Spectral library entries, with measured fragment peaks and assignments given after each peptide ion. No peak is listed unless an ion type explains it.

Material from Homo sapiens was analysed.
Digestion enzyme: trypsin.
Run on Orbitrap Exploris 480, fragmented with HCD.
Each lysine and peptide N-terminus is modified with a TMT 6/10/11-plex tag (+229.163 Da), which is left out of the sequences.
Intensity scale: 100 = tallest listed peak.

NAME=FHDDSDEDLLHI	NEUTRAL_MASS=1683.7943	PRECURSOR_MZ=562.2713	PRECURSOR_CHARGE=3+
110.070, 100% "immonium H"
120.080, 20% "immonium F"
230.168, 56% "intact tag"
231.059, 4% "internal DD"
251.148, 6% "y2-H2O"
257.650, 15% "b2++"
269.159, 27% "y2"
315.164, 11% "b3++"
349.241, 6% "a1"
372.677, 24% "b4++"
377.236, 16% "b1"
407.187, 9% "b5-H2O++"
416.192, 6% "b5++"
464.699, 11% "b6-H2O++"
473.706, 19% "b6++"
514.295, 10% "b2"
538.226, 11% "b7++"
586.733, 10% "b8-H2O++"
595.739, 45% "b8++"
744.345, 4% "b4"
946.406, 4% "b6"
1190.469, 19% "b8"
Probability correct: 99%